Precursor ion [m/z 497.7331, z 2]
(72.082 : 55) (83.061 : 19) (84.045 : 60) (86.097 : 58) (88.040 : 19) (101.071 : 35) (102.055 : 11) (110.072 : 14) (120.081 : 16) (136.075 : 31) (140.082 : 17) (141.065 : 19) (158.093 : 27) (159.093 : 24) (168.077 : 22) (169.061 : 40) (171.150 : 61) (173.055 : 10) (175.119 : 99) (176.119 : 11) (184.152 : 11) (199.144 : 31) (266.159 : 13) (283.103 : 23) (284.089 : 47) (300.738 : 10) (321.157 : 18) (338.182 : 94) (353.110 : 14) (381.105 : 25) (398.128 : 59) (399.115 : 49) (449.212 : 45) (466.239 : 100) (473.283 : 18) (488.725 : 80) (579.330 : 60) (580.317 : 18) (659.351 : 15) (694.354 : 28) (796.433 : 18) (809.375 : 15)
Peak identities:
ion	m/z
y1	175.119
y2	338.182
y3	466.239
y4	579.330
y5	694.354
y6	809.375
y2-NH3	321.157
y3-NH3	449.212
b2-H2O	168.077
b2-NH3	169.061
b3-H2O	283.103
b3-NH3	284.089
b4-H2O	398.128
b4-NH3	399.115
a1	101.071
a2	158.093
parent-H2O++	488.725
GD internal	173.055
immonium Q-NH3	84.045
immonium L/I	86.097
immonium D	88.040
immonium Y	136.075
Match: QGDDLQYR [0.99]
Chemical formula: C41H63N13O16 | Error: +0.1 ppm | Backbone bonds with an ion: 6 of 7 | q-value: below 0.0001 | Protein's organism: Streptococcus pneumoniae

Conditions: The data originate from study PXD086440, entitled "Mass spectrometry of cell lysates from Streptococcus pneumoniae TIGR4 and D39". Species listed for the study: Streptococcus pneumoniae TIGR4 and Streptococcus pneumoniae D39. For digestion, trypsin was used. Data were collected on Q Exactive HF.